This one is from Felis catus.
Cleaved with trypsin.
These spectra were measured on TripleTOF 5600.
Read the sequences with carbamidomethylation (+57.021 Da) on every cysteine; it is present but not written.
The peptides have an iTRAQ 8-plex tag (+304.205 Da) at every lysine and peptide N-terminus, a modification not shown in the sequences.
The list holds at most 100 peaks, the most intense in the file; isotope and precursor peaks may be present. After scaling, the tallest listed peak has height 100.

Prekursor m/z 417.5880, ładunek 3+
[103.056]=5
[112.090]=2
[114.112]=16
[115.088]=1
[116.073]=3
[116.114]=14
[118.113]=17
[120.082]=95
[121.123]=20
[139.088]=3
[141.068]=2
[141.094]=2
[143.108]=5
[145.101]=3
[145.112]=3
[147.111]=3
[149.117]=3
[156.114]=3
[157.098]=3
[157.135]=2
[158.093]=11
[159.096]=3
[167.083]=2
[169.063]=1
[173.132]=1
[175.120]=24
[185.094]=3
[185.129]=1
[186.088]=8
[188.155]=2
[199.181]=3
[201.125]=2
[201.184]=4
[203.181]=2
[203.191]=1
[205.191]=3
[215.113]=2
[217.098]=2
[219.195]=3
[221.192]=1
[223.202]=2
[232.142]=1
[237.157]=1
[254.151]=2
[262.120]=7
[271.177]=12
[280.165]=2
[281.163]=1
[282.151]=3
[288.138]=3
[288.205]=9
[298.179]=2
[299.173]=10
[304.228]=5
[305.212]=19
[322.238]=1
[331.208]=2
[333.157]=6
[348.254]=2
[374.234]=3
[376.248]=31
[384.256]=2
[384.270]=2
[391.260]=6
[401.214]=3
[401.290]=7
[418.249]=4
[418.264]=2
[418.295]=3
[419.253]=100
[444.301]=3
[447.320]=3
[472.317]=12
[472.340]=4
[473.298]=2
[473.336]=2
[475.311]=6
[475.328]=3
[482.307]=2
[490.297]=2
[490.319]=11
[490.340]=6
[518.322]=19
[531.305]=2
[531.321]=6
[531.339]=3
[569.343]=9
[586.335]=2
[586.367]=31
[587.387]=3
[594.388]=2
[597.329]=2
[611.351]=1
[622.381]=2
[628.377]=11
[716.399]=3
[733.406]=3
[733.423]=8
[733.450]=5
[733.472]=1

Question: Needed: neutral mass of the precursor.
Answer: Multiplying (m/z − 1.00728) by 3 gives a neutral mass of 1249.742 Da.

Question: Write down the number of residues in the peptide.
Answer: 8 amino acid residues.

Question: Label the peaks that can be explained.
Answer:
175.12	y1 +R
288.21	y2 +I
401.29	y3 +L
472.32	y4 +A
586.37	y5 +N
733.42	y6 +F
419.25	b1 +N
518.32	b2 +V
158.09	y1-NH3
271.18	y2-NH3
384.26	y3-NH3
569.34	y5-NH3
716.40	y6-NH3
391.26	a1
490.32	a2
185.13	int AL
186.09	int NA
262.12	int FN
299.17	int NAL
333.16	int FNA
305.21	tag ion
114.11	reporter ion
116.11	reporter ion
118.11	reporter ion
121.12	reporter ion
159.10	y1-NH3 isotope

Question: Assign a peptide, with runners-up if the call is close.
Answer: NVFNALIR (99%)

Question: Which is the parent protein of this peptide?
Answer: Solute carrier family 25 member 11 (SLC25A11, A0ABI7ZSS2), residues 163 to 170.

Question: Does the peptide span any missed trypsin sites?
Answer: Zero missed sites.